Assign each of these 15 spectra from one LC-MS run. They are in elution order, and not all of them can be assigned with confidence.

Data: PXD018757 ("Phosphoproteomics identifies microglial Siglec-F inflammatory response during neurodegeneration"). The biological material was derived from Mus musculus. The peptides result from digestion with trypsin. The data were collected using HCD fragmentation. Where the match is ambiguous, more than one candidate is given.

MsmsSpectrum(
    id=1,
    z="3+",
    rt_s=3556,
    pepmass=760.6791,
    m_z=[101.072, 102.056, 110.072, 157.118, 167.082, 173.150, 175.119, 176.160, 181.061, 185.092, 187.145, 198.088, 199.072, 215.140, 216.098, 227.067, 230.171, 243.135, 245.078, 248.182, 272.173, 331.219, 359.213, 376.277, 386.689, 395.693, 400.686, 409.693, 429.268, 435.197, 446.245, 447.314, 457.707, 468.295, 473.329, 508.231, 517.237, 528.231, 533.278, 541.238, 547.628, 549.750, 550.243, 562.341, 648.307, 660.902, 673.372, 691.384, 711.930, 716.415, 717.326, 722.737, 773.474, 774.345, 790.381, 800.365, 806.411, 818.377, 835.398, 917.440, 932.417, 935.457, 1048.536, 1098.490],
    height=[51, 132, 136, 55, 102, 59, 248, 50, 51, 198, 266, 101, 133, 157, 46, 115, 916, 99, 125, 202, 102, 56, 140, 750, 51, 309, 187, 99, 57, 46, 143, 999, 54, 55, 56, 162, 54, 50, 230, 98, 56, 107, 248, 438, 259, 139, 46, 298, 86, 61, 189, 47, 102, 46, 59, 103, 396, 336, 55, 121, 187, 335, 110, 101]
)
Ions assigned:
102.056 immonium E
187.145 int TI-28
198.088 int TN-18
215.140 int TI
216.098 int TN
227.067 int ED-18
230.171 cleaved tag
243.135 int IE
245.078 int ED
331.219 a1
359.213 b1
376.277 y1
446.245 b2
447.314 y2
533.278 b3
562.341 y3
648.307 b4
673.372 y4-18
691.384 y4
717.326 b5-98
806.411 y5
818.377 b6-98
917.440 y6-18
932.417 b7-98
935.457 y6
1048.536 y7
Proposed peptides:
  (+229.16)-ESSDS(+79.97)TNTTIEDEDAK(+229.16) | probable
  (+229.16)-ESSDST(+79.97)NTTIEDEDAK(+229.16) | unlikely

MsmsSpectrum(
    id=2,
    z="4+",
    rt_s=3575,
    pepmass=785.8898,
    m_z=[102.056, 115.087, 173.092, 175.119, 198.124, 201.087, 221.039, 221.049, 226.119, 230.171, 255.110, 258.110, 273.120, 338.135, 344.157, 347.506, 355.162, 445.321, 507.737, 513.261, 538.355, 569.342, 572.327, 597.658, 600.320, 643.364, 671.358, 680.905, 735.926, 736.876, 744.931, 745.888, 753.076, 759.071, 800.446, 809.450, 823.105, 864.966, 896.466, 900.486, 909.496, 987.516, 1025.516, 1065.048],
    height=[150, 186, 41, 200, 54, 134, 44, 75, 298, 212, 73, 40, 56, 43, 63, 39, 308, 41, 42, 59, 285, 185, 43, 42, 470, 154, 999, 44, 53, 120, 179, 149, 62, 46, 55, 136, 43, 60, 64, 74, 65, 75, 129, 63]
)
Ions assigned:
102.056 immonium E
173.092 int AT
175.119 y1
198.124 int PQ-28
201.087 int EA
226.119 int PQ
230.171 cleaved tag
258.110 int QE
355.162 int PQE
445.321 y3^2
538.355 y5^2
572.327 a4
600.320 b4
643.364 a5
671.358 b5
680.905 y8-98^2
744.931 y10-98^2
809.450 y11-98^2
896.466 b7
909.496 y13-98^2
1025.516 b8
Proposed peptides:
  (+229.16)-GPSEAPQEAEAEEGATS(+79.97)DGEK(+229.16)K(+229.16)R | possible
  (+229.16)-GPSEAPQEAEAEEGAT(+79.97)SDGEK(+229.16)K(+229.16)R | possible

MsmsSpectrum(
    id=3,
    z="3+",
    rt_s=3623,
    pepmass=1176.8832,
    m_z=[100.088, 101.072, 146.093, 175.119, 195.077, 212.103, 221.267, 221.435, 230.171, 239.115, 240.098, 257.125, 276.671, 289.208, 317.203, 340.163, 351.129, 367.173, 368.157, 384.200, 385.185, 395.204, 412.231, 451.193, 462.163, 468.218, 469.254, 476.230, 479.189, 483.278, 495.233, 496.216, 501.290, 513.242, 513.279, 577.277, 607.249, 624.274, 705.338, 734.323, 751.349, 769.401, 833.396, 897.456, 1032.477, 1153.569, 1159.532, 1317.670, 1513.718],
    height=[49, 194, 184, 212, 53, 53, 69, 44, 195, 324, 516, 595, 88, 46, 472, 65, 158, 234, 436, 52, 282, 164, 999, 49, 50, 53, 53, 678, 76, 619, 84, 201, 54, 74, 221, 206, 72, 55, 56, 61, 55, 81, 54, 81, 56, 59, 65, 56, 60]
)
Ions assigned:
101.072 immonium Q
175.119 y1
230.171 cleaved tag
289.208 a1
317.203 b1
385.185 int QQQ
412.231 y4-64
476.230 y4
483.278 b3-98
513.242 int QQQQ
513.279 y5-64
577.277 y5
705.338 y6
769.401 y7-64
833.396 y7
897.456 y8-64
1153.569 y10-64
1159.532 b8
1317.670 b10-98
Proposed peptides:
  (+229.16)-SPS(+79.97)PPQQQQQQQQQQQQQQQQQTPGM(+15.99)R | probable

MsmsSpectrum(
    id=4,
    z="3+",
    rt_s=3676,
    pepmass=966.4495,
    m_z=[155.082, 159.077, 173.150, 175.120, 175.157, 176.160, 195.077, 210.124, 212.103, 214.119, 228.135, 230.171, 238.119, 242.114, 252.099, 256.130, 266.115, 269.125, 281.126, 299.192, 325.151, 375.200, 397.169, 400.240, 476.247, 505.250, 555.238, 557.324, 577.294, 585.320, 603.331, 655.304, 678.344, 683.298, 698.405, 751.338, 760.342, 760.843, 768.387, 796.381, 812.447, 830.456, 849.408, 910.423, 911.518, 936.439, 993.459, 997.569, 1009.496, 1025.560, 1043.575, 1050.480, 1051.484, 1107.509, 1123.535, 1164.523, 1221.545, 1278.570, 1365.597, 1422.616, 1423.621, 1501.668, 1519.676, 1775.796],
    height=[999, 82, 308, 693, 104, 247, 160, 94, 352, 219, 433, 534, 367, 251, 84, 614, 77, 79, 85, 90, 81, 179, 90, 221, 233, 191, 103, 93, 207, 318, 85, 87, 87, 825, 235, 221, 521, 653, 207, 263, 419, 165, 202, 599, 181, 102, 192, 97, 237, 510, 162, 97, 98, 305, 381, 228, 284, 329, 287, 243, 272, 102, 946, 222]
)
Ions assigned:
155.082 int PG
159.077 int TG
175.120 y1
212.103 int NP
214.119 int NV
228.135 int LN
230.171 cleaved tag
238.119 int PGT-18
242.114 int PGS
256.130 int PGT
269.125 int NPG
375.200 y3
397.169 b1
400.240 b2-98
476.247 y4
555.238 b3
577.294 y5
585.320 b4-98
655.304 a4
678.344 y6
683.298 b4
698.405 b5-98
751.338 y18-18^2
760.342 y18^2
760.843 y18^2 iso1
768.387 a5
796.381 b5
812.447 b6-98
849.408 y8
910.423 b6
911.518 b7-98
936.439 y9
993.459 y10
1009.496 b7
1025.560 b8-98
1050.480 y11
1051.484 y24^2
1107.509 y12
1123.535 b8
1164.523 y13
1221.545 y14
1278.570 y15
1365.597 y16
1422.616 y17
1423.621 y17 iso1
1501.668 y18-18
1519.676 y18
Proposed peptides:
  (+229.16)-S(+79.97)TGQLNVNPGTPGSGGGGGGSGNTTTAER | probable
  (+229.16)-ST(+79.97)GQLNVNPGTPGSGGGGGGSGNTTTAER | unlikely

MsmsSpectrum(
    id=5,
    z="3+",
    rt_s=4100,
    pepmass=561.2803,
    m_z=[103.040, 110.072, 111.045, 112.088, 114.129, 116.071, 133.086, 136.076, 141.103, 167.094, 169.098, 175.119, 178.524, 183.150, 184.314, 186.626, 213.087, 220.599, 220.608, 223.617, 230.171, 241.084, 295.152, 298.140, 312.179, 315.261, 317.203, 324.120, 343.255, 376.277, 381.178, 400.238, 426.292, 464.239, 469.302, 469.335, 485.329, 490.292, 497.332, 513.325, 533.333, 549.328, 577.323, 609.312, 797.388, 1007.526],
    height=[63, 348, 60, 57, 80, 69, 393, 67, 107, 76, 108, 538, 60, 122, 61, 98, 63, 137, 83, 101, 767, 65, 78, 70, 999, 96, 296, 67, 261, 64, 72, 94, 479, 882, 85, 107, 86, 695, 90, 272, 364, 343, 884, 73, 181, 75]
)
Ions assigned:
110.072 immonium H
112.088 immonium R-17
175.119 y1
230.171 cleaved tag
295.152 y2-17
312.179 y2
317.203 b1
400.238 b2-64
464.239 b2
513.325 b3-64
549.328 a3
577.323 b3
609.312 y5-98
797.388 y7-98
1007.526 y9-98
Proposed peptides:
  (+229.16)-SM(+15.99)LPLSTS(+79.97)LDHR | likely
  (+229.16)-SM(+15.99)LPLS(+79.97)TSLDHR | unlikely
  (+229.16)-SM(+15.99)LPLST(+79.97)SLDHR | unlikely

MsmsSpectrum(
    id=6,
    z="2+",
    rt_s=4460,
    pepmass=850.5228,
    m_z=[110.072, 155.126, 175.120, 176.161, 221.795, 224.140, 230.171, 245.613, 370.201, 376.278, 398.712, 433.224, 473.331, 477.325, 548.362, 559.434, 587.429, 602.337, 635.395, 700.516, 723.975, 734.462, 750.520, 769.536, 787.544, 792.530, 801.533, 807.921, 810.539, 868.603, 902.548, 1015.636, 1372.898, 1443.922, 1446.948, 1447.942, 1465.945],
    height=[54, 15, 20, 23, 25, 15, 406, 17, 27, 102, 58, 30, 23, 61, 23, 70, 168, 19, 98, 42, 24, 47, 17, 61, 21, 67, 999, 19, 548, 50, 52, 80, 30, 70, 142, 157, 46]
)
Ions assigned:
230.171 cleaved tag
376.278 y1
477.325 y2
548.362 y3
559.434 a1
587.429 b1
635.395 y4
700.516 b2
734.462 y5
769.536 b3-98
801.533 p-98^2
868.603 b4-98
902.548 y7-98
1015.636 y8-98
Proposed peptides:
  (+229.16)-K(+229.16)IS(+79.97)VVSATK(+229.16) | confident

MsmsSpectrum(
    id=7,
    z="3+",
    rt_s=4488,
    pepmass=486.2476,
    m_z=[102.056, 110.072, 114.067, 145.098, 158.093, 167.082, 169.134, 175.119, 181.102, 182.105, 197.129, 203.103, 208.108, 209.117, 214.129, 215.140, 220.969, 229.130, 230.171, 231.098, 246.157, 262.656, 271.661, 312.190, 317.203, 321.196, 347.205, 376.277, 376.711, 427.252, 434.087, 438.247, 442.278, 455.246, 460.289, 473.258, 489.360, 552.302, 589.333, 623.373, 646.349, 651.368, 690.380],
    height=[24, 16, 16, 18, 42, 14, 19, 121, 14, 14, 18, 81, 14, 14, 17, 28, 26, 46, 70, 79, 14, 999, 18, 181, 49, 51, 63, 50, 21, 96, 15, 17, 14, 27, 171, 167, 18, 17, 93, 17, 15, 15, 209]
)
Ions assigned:
102.056 immonium E
158.093 y1-17
175.119 y1
229.130 y2-17
230.171 cleaved tag
246.157 y2
317.203 b1
347.205 y3
442.278 y4-18
460.289 y4
473.258 b3-98
589.333 y5
690.380 y6
Proposed peptides:
  (+229.16)-SSS(+79.97)PVTELTAR | likely
  (+229.16)-SS(+79.97)SPVTELTAR | unlikely

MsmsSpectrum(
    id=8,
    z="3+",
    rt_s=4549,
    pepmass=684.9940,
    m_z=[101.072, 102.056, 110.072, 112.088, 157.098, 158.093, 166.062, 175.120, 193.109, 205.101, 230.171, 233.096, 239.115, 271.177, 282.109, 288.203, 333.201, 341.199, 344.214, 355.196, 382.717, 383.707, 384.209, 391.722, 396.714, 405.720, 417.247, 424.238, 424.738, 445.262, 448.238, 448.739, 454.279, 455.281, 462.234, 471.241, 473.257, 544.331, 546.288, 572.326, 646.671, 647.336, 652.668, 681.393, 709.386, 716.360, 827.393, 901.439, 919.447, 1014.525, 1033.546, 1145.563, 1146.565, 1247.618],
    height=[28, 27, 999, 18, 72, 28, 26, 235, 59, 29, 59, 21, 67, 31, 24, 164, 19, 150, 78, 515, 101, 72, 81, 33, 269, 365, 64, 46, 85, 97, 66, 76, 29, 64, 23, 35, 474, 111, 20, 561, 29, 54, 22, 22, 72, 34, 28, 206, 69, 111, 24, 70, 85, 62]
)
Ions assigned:
101.072 immonium Q
102.056 immonium E
110.072 immonium H
112.088 immonium R-17
158.093 y1-17
175.120 y1
205.101 int TM-28
230.171 cleaved tag
233.096 int TM
239.115 int HT
271.177 y2-17
288.203 y2
344.214 b1
355.196 b4^2
396.714 b5-18^2
405.720 b5^2
417.247 y3
445.262 a2
462.234 b6-18^2
471.241 b6^2
473.257 b2
544.331 a3
546.288 y4
572.326 b3
647.336 y5
681.393 a4
709.386 b4
716.360 y6-98
901.439 y8-98
1014.525 y9-98
1145.563 y10-98
1146.565 y10-98 iso1
Proposed peptides:
  (+229.16)-NEVHTMLGQS(+79.97)TEEIR | probable

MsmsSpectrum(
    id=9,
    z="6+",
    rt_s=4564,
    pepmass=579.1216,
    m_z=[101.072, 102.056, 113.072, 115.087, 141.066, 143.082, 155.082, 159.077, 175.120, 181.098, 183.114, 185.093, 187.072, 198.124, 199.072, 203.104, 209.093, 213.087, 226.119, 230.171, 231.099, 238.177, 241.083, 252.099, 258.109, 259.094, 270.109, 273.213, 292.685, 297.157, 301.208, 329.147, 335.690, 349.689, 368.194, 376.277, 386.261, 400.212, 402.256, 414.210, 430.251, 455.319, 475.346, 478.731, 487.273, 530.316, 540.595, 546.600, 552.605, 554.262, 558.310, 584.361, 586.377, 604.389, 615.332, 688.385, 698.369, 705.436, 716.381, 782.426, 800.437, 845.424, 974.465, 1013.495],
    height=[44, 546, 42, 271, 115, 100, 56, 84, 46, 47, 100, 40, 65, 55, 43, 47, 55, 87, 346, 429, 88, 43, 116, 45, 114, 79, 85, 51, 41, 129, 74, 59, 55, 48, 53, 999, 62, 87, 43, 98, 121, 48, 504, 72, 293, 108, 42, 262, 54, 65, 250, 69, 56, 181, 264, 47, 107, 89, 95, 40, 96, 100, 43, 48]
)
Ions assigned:
101.072 immonium Q
102.056 immonium E
115.087 int AA-28
141.066 int GT-18
143.082 int AA
159.077 int GT
187.072 int EG
198.124 int PQ-28
203.104 int TE-28
213.087 int TE-18
226.119 int PQ
230.171 cleaved tag
231.099 int TE
238.177 y2^2
241.083 int EE-18
258.109 int EGA
259.094 int EE
273.213 a1
297.157 int PQA
301.208 b1
329.147 int AAAD
368.194 int PQAA
376.277 y1
402.256 a2
430.251 b2
455.319 int PK(+229.16)
475.346 y2
487.273 b3
530.316 a4
554.262 int PQAAAD
558.310 b4
584.361 int PK(+229.16)E
586.377 y3-18
604.389 y3
615.332 b5
688.385 a6
698.369 b6-18
705.436 y4
716.381 b6
800.437 int PK(+229.16)ESE
845.424 b7
974.465 b8
Proposed peptides:
  (+229.16)-AEGAGTEEEGT(+79.97)PK(+229.16)ESEPQAAADATEVK(+229.16) | likely
  (+229.16)-AEGAGTEEEGTPK(+229.16)ES(+79.97)EPQAAADATEVK(+229.16) | unlikely

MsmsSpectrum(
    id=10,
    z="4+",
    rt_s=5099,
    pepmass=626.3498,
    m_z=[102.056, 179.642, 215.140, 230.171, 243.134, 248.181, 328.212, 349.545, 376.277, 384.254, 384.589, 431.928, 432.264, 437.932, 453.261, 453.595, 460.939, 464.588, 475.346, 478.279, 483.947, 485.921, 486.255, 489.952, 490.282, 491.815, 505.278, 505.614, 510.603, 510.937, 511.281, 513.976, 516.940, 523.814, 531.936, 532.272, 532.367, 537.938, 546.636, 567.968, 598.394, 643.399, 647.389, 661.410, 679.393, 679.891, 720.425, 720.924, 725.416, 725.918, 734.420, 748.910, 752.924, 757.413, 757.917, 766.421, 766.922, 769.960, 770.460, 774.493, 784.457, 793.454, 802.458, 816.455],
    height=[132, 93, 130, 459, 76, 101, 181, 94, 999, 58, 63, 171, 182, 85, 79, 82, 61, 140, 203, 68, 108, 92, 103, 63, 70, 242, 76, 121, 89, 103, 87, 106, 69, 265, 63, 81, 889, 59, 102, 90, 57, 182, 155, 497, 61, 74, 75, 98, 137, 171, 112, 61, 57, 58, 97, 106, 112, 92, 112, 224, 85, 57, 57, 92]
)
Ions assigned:
102.056 immonium E
230.171 cleaved tag
376.277 y1
475.346 y2
485.921 b8^3
486.255 b8^3 iso1
523.814 b5-98^2
532.367 y3
643.399 y4-18
661.410 y4
679.393 b8-98^2
679.891 y11^2
766.421 b10-98^2
766.922 b10-98^2 iso1
774.493 y5
Proposed peptides:
  (+229.16)-RM(+15.99)SK(+229.16)S(+79.97)PVDSSVLEGVK(+229.16) | probable
  (+229.16)-RM(+15.99)S(+79.97)K(+229.16)SPVDSSVLEGVK(+229.16) | unlikely

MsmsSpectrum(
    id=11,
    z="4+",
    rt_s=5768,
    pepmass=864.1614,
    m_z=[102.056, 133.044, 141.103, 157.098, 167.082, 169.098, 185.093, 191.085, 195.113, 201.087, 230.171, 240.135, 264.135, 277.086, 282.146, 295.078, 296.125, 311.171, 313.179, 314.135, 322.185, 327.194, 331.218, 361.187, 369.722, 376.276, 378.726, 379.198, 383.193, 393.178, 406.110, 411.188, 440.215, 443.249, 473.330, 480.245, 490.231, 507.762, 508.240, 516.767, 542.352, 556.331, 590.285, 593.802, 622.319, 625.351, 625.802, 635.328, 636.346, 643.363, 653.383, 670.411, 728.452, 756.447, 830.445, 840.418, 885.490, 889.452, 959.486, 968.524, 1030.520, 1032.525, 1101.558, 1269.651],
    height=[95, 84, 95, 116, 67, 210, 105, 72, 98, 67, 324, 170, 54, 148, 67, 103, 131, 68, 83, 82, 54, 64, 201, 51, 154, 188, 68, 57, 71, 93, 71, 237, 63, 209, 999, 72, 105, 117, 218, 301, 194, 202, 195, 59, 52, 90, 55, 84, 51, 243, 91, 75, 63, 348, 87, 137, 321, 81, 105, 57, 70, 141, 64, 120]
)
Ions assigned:
102.056 immonium E
133.044 immonium C(cam)
141.103 int PA-28
157.098 int SP-28
167.082 int SP-18
169.098 int PA
185.093 int SP
195.113 int PP
201.087 int AE
230.171 cleaved tag
240.135 int PAA
264.135 int SPP-18
277.086 int EM(+15.99)
282.146 int SPP
295.078 int M(+15.99)M(+15.99)
296.125 int ESP-18
311.171 int PAAA
314.135 int ESP
331.218 b1
376.276 y1
379.198 int SPPP
411.188 int ESPP
440.215 int PAAAE
473.330 y2
480.245 y6-98^2
508.240 int PPPSE
542.352 y3-98
556.331 b3
622.319 y3-18
625.351 b4-18
635.328 y10-98^2
643.363 b4
670.411 y4-98
728.452 a5
756.447 b5
830.445 y5-98
840.418 y14-98^2
885.490 b6
959.486 y6-98
968.524 b7-64
1030.520 y7-98
1032.525 b7
1101.558 y8-98
1269.651 y10-98
Proposed peptides:
  (+229.16)-TPQSLEM(+15.99)M(+15.99)AIESPPPSEPAAAEC(+57.02)QS(+79.97)PK(+229.16) | confident

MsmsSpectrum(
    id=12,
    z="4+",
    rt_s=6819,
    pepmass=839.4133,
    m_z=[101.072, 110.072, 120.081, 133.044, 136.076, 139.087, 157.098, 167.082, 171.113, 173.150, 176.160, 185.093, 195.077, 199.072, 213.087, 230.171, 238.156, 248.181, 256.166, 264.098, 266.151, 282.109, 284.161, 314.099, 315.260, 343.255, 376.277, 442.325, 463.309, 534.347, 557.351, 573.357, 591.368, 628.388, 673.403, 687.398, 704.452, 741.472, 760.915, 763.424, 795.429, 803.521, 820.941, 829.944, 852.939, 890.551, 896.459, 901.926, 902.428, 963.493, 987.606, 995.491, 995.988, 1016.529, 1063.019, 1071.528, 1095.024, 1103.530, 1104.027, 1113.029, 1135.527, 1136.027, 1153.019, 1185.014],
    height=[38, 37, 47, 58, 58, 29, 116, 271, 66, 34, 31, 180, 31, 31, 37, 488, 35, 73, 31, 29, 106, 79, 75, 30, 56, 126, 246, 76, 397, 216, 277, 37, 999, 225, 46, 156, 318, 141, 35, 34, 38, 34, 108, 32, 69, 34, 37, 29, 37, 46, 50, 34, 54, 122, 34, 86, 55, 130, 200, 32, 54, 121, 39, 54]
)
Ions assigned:
133.044 immonium C(cam)
157.098 int PS-28
167.082 int PS-18
171.113 int LG
185.093 int PS
213.087 int DP
230.171 cleaved tag
266.151 int PSV-18
284.161 int PSV
315.260 a1
343.255 b1
376.277 y1
442.325 b2
463.309 y2
534.347 y3
557.351 b3
573.357 y4-18
591.368 y4
628.388 b4
687.398 b8^2
704.452 y5
741.472 b5
760.915 b9^2
795.429 b10-98^2
803.521 y6
852.939 b11-98^2
890.551 y7
896.459 b12-98^2
901.926 b11^2
902.428 b11^2 iso1
987.606 y8
1016.529 b7
1135.527 b16-98^2
1136.027 b16-98^2 iso1
Proposed peptides:
  (+229.16)-LVDAIC(+57.02)DK(+229.16)M(+15.99)S(+79.97)DSM(+15.99)DTDPSVLGASK(+229.16) | confident

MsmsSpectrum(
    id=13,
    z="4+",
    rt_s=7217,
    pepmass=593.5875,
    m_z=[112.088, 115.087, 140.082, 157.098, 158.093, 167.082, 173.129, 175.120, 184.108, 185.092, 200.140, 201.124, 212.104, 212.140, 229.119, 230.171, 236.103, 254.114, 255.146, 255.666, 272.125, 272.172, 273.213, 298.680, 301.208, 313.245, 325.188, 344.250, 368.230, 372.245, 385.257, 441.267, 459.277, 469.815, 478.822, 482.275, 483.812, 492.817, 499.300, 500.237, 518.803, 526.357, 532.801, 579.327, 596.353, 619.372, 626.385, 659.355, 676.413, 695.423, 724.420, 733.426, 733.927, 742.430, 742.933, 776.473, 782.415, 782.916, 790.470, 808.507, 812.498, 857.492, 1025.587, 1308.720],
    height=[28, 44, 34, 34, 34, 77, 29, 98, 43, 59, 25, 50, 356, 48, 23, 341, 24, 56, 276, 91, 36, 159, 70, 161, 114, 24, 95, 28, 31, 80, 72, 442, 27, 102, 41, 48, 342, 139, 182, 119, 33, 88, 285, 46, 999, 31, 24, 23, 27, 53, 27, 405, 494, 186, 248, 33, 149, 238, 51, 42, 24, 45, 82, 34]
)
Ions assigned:
112.088 immonium R-17
157.098 int PS-28
158.093 y1-17
167.082 int PS-18
173.129 int SL-28
175.120 y1
184.108 int PN-28
185.092 int PS
201.124 int SL
212.104 int PN
229.119 int LD
230.171 cleaved tag
254.114 int PSS-18
255.146 y2-17
272.125 int PSS
272.172 y2
273.213 a1
298.680 y5^2
301.208 b1
325.188 int PNL
344.250 a2
368.230 y3-17
372.245 b2
385.257 y3
441.267 b3-98
482.275 y4-17
483.812 b6-98^2
499.300 y4
500.237 int PSSLD
526.357 int PAK(+229.16)
532.801 b6^2
579.327 y5-17
596.353 y5
619.372 b9-98^2
659.355 b9-18^2
695.423 y6
733.426 b11-98^2
733.927 b11-98^2 iso1
782.415 b11^2
782.916 b11^2 iso1
808.507 y7
Proposed peptides:
  (+229.16)-AAS(+79.97)PAK(+229.16)PSSLDLVPNLPR | likely
  (+229.16)-AASPAK(+229.16)PSS(+79.97)LDLVPNLPR | unlikely
  (+229.16)-AASPAK(+229.16)PS(+79.97)SLDLVPNLPR | unlikely

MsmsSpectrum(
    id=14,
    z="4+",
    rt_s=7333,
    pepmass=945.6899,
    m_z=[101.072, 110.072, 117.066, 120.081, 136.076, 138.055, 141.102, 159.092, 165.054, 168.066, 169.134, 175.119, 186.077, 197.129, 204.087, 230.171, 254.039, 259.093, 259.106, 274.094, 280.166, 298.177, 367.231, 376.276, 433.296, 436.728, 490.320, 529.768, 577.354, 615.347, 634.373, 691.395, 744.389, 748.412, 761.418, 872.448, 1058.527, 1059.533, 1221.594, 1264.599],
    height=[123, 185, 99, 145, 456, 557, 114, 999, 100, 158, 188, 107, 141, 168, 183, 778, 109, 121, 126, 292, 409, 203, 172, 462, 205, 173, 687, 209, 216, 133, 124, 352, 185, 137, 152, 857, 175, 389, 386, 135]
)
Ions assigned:
101.072 immonium Q
110.072 immonium H
120.081 immonium F
136.076 immonium Y
159.092 immonium W
169.134 int PV-28
197.129 int PV
230.171 cleaved tag
259.106 int GGSG
280.166 int PVT-18
298.177 int PVT
367.231 b1
376.276 y1
433.296 y2
436.728 b5^2
490.320 y3
529.768 b6^2
577.354 y4
615.347 b3
634.373 y5
691.395 y6
744.389 b4
748.412 y7
872.448 b5
1058.527 b6
1221.594 b7
1264.599 y15
Proposed peptides:
  (+229.16)-HFTEQWYPVTLPTGS(+79.97)GGSGGM(+15.99)GSGGGGGSGGGSGGK(+229.16) | unlikely
  (+229.16)-HFTEQWYPVT(+79.97)LPTGSGGSGGM(+15.99)GSGGGGGSGGGSGGK(+229.16) | unlikely
  (+229.16)-HFTEQWYPVTLPTGSGGS(+79.97)GGM(+15.99)GSGGGGGSGGGSGGK(+229.16) | unlikely
  (+229.16)-HFTEQWYPVTLPT(+79.97)GSGGSGGM(+15.99)GSGGGGGSGGGSGGK(+229.16) | unlikely

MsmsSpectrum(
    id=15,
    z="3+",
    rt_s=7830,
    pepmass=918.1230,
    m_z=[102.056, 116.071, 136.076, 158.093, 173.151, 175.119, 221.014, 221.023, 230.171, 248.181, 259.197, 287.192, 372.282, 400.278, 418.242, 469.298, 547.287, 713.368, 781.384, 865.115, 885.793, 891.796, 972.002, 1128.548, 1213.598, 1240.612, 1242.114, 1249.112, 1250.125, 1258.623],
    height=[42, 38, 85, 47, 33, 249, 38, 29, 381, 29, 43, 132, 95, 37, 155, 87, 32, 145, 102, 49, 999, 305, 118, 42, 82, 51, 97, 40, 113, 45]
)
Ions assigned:
102.056 immonium E
158.093 y1-17
175.119 y1
230.171 cleaved tag
259.197 a1
287.192 b1
372.282 a2
400.278 b2
418.242 y4
469.298 b3-98
547.287 y5
713.368 b5-98
781.384 y7
Proposed peptides:
  (+229.16)-GLS(+79.97)EDTTEETLK(+229.16)ESFEGSVR | probable